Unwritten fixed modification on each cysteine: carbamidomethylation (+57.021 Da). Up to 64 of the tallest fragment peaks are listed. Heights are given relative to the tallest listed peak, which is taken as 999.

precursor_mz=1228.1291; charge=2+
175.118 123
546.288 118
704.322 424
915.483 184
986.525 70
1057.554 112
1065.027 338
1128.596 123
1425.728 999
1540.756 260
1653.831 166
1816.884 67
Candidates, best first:
  VLNPGGTYLDPEAAAAGAAAVAAQ(+0.98)GAK (prob. 80%)
Observed mass: 2454.244 Da
Fragment assignments: y6 (546.288), b9 (915.483), y12 (986.525), y13 (1057.554), y24²⁺ (1065.027), y14 (1128.596), y17 (1425.728), b16 (1540.756), y19 (1653.831), y20 (1816.884)

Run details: Conditions of this sample: organism: Homo sapiens; material: dental calculus (ancient). Protease used: trypsin. Instrument: Q Exactive HF.